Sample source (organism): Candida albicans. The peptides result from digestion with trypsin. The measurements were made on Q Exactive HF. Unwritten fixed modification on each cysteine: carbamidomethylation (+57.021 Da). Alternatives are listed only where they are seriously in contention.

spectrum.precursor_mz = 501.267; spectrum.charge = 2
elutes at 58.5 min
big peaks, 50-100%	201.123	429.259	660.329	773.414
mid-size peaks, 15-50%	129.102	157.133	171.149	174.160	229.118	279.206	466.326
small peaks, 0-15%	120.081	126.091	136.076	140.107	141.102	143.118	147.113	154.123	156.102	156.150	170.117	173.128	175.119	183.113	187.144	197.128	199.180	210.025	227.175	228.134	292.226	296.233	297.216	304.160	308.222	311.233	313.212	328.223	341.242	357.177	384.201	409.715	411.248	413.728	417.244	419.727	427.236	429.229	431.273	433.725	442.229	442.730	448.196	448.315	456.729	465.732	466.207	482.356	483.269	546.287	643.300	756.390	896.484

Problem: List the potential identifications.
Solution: DILNEIER, probability 99%

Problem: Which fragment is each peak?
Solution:
ion	m/z
a2	201.12
y6	773.41
y5	660.33
b2	229.12
y4	546.29
y3	417.24
y1	175.12
y2	304.16
y6-NH3	756.39
y5-NH3	643.30
internal-LNE	357.18
internal-IL-CO	199.18
internal-LN	228.13
internal-IL	227.18